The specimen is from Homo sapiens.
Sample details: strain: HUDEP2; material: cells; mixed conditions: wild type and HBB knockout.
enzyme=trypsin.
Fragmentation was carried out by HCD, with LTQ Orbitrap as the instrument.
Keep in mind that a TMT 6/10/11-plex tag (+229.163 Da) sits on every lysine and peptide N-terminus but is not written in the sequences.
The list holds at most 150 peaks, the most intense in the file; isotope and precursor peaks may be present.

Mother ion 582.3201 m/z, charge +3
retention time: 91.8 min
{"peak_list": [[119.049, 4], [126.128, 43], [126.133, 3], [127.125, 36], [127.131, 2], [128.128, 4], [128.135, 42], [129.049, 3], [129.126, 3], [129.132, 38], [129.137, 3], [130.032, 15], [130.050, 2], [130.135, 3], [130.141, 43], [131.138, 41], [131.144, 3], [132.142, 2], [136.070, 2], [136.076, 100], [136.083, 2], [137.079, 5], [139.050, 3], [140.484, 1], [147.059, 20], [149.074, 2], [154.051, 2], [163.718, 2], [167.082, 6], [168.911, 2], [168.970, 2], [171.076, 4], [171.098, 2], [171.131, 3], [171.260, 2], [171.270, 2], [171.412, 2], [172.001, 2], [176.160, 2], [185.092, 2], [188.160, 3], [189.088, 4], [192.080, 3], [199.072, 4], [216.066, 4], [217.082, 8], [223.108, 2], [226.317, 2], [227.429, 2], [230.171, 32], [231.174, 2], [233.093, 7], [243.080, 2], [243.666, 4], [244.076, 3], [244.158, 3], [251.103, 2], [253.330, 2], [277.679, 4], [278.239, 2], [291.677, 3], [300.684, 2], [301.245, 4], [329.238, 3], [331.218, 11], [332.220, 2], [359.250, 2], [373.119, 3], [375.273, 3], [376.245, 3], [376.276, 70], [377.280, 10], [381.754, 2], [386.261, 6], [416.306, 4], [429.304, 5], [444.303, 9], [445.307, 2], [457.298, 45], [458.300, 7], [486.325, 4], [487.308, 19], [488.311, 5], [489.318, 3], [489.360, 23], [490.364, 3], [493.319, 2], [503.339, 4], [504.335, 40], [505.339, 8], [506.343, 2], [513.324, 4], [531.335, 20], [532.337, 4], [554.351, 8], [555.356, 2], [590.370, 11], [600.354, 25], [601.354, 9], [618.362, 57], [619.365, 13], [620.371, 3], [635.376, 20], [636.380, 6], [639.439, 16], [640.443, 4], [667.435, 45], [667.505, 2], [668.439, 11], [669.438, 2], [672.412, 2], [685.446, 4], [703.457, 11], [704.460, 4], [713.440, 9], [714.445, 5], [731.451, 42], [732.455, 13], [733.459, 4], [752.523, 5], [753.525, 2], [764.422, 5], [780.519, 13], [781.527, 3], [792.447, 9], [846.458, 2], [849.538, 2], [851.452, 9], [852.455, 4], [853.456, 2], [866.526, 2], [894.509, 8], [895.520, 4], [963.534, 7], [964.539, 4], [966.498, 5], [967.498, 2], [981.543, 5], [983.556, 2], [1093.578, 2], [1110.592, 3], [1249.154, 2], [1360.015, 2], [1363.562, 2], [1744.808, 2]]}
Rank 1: TLSSLYSEMQK (confidence 0.90)
Theoretical neutral mass: 1743.9483 Da | Precursor mass error: -5.6 ppm | Intensity explained: 71% | Backbone bonds with an ion: 10 of 10 | From protein: Osteopetrosis-associated transmembrane protein 1 (OSTM1, Q86WC4) | Position in protein: 230-240 | Protein's organism: Homo sapiens | Order not shown by the fragments: none
Fragment matches:
Y immonium: 136.076
y(1): 376.276
b(4): 618.362
reporter ion: 126.128
reporter ion: 130.141
b(5): 731.451
reporter ion: 128.135
reporter ion: 131.138
y(2): 504.335
reporter ion: 129.132
reporter ion: 127.125
intact tag: 230.171
b(4)-H2O: 600.354
y(3): 635.376
b(3): 531.335
y(2)-NH3: 487.308
b(4) isotope: 619.365
b(5) isotope: 732.455
a(5): 703.457
b(1): 331.218
a(4): 590.370
y(1) isotope: 377.280
b(5)-H2O: 713.440
y(5): 851.452
b(4)-H2O isotope: 601.354
b(2): 444.303
y(2) isotope: 505.339
b(6): 894.509
internal SE: 217.082
b(7)-H2O: 963.534
internal YS-H2O: 233.093
y(3) isotope: 636.380
b(5)-H2O isotope: 714.445
Y immonium isotope: 137.079
y(4): 764.422
b(7): 981.543
y(2)-NH3 isotope: 488.311
reporter ion: 128.128
a(3): 503.339
internal SE-CO: 189.088
a(5) isotope: 704.460
b(5) 2nd isotope: 733.459
b(3) isotope: 532.337
y(2)-H2O: 486.325
a(2): 416.306
b(7)-H2O isotope: 964.539
b(3)-H2O: 513.324
internal SE-H2O: 199.072
y(5) isotope: 852.455
y(2)-NH3^2+: 244.158
reporter ion: 130.135
b(8): 1110.592
reporter ion: 131.144
b(4) 2nd isotope: 620.371
reporter ion: 129.126
reporter ion: 126.133
reporter ion: 129.137
intact tag isotope: 231.174
internal YS-CO: 223.108
y(5) 2nd isotope: 853.456
b(1) isotope: 332.220
reporter ion: 127.131
reporter ion isotope: 132.142
a(6): 866.526
b(2) isotope: 445.307
internal YS: 251.103
y(1)-NH3: 359.250
y(2) 2nd isotope: 506.343